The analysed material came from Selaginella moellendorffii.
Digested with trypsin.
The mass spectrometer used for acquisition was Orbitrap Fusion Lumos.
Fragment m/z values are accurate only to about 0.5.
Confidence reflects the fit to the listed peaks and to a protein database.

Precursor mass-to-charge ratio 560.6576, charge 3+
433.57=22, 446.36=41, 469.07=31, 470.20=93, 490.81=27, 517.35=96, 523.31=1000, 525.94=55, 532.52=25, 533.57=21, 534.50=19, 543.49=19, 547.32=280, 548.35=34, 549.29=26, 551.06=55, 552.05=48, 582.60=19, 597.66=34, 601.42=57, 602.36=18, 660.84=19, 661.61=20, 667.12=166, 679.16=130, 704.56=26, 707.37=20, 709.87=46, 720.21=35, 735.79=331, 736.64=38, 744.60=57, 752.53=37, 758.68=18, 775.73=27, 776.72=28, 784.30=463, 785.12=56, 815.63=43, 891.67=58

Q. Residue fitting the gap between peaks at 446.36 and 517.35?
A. The two peaks differ by 70.99; this matches alanine (A), residue mass 71.04.

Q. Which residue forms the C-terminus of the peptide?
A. K, lysine.

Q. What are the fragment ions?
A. 446.36 is y(4)+ | 517.35 is y(5)+ +A | 744.60 is y(7)+ +NL | 815.63 is y(8)+ +A | 679.16 is y(12)++ | 735.79 is y(13)++ +L | 784.30 is y(14)++ +P | 523.31 is y(14)+++ | 752.53 is b(6)+ | 433.57 is b(7)++ +I | 469.07 is b(8)++ +A | 525.94 is b(9)++ +N

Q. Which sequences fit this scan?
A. IPLYQHIANLAGNKK (99%)

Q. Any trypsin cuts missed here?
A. Yes, 1; the enzyme did not cut after K14.

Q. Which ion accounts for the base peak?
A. The ion y(14)+++ gives the peak at m/z 523.31; it corresponds to the last 14 residues (PLYQHIANLAGNKK), charge 3+.

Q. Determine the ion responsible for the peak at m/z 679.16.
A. m/z 679.16, ion y(12)++, the last 12 residues (YQHIANLAGNKK), charge 2+.

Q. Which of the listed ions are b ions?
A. b6, b7, b8 and b9.